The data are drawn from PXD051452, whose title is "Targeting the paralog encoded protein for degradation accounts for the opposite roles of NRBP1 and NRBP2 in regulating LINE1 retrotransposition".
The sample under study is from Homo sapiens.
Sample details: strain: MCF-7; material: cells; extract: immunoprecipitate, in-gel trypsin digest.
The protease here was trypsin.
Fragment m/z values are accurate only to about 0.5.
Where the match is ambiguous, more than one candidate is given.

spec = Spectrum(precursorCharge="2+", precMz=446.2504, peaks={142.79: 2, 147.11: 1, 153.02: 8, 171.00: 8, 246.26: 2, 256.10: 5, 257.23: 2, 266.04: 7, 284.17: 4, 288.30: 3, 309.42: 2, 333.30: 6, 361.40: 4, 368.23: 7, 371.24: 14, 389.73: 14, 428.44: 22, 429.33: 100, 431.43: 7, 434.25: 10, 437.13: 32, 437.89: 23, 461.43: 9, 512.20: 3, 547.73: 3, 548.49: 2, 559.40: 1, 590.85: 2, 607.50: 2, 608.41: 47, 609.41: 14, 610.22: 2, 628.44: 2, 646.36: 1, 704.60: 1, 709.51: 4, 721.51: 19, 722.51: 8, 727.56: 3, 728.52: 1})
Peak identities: 246.26 (y2+ +VK), 333.30 (y3+ +S), 461.43 (y4+ +Q), 608.41 (y5+ +F), 721.51 (y6+ +I), 361.40 (y6++), 389.73 (y7++ +G), 171.00 (b2+ +[Acetyl]-AG), 284.17 (b3+ +I), 431.43 (b4+ +F), 559.40 (b5+ +Q), 646.36 (b6+ +S), 153.02 (b2-H2O+), 266.04 (b3-H2O+), 727.56 (b7-H2O+), 256.10 (a3+), 437.13 (parent-H2O++), 609.41 (y5+ M+1), 722.51 (y6+ M+1)
ID: [Acetyl]-AGIFQSVK
Certainty: 75%
Observed mass: 890.486 Da